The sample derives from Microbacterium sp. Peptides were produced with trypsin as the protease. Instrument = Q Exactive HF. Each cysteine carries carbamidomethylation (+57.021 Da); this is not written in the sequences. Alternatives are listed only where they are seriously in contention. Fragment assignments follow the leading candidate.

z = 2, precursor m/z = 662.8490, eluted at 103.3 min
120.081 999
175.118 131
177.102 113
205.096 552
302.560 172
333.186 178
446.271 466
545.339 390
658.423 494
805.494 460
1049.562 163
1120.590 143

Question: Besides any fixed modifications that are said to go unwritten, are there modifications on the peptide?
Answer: No.

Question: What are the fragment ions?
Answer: 175.12 y1, 333.19 y3, 446.27 y4, 545.34 y5, 658.42 y6, 805.49 y7, 1049.56 y9, 1120.59 y10, 205.10 b2, 177.10 a2, 120.08 F immonium

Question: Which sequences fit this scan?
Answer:
1. FGADEFLVLSAR, 0.99

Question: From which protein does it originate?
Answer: Co-chaperone GroES (groES, A0ACD4B8W6, Microbacterium maritypicum), residues 79 to 90.